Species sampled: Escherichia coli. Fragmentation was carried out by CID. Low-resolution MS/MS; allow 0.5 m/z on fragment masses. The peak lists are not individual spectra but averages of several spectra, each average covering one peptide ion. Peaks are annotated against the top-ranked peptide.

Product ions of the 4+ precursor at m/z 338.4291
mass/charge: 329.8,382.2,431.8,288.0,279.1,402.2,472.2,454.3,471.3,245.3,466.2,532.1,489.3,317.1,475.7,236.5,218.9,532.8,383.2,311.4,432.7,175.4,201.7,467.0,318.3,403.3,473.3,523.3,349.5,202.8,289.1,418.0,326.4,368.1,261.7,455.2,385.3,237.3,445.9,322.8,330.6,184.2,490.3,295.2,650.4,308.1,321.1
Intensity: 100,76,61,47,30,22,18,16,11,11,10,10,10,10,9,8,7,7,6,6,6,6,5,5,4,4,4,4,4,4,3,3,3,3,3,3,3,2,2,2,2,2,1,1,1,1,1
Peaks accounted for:
382.2 → b6²⁺
431.8 → b7²⁺
288.0 → y2
402.2 → y3
472.2 → y4-NH3
471.3 → y4-H2O
245.3 → y4²⁺
466.2 → b8-H2O²⁺
532.1 → b9²⁺
489.3 → y4
403.3 → y3+i
473.3 → y4-NH3+i
490.3 → y4+i
ID: HM[Oxidation]VHELVSNLR [0.99]
Modified residues: oxidation on M2
Calculated monoisotopic mass: 1349.6874 Da
Intensity explained: 51%
Backbone bonds with an ion: 4 of 10
From protein: Triosephosphate isomerase (tpiA, P0A858)
Residues: 17-27
Protein's organism: Escherichia coli